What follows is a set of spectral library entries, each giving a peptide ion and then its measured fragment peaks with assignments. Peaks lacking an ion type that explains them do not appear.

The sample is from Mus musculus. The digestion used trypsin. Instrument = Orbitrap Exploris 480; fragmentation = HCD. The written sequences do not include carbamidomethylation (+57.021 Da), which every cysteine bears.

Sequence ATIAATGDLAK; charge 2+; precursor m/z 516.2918
mz:746.407 int:100 = y8+
mz:129.103 int:79 = y1-H2O+
mz:675.370 int:72 = y7+
mz:173.093 int:66 = b2+
mz:145.098 int:50 = a2+
mz:268.167 int:38 = b3-H2O+
mz:147.113 int:37 = y1+
mz:604.333 int:32 = y6+
mz:859.489 int:29 = y9+
mz:130.087 int:22 = y1-NH3+
mz:507.285 int:17 = precursor-H2O++
mz:155.082 int:16 = b2-H2O+
mz:503.287 int:15 = y5+
Confidence in the match: very high, 99%